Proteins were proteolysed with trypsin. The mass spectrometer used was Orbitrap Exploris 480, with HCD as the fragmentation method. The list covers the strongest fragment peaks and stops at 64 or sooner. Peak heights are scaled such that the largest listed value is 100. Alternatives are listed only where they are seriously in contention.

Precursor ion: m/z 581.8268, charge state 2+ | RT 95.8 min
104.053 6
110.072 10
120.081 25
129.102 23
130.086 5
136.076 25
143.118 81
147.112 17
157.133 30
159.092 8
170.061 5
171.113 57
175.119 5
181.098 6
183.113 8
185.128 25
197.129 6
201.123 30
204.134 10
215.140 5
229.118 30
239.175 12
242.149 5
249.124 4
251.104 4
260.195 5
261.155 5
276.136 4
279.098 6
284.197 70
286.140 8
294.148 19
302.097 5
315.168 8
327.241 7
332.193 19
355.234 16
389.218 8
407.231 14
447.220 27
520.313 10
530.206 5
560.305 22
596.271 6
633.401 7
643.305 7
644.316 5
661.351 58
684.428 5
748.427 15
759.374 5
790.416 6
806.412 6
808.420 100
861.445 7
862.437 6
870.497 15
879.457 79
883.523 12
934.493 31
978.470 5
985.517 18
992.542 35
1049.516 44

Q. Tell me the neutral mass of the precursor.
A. 1161.639 Da, the result of (m/z minus 1.00728) times 2.

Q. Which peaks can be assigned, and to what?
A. 147.112 y1 | 204.134 y2 | 332.193 y3 | 447.220 y4 | 560.305 y5 | 661.351 y6 | 808.420 y7 | 879.457 y8 | 992.542 y9 | 171.113 b2 | 284.197 b3 | 355.234 b4 | 129.102 y1-H2O | 130.086 y1-NH3 | 315.168 y3-NH3 | 790.416 y7-H2O | 861.445 y8-H2O | 862.437 y8-NH3 | 143.118 a2 | 327.241 a4 | 157.133 int LA-CO | 185.128 int LA | 197.129 int TI-H2O | 215.140 int TI | 249.124 int FT | 120.081 imm F

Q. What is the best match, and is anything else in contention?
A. GILAFTIDQGK, probability 0.99
Likely interfering peptide: IDGEDLLIM(ox)K (2+, m/z 581.80): 229.118 b2 | 286.140 b3 | 294.148 y2 | 407.231 y3 | 520.313 y4 | 530.206 b5 | 633.401 y5 | 748.427 y6 | 934.493 y8 | 1049.516 y9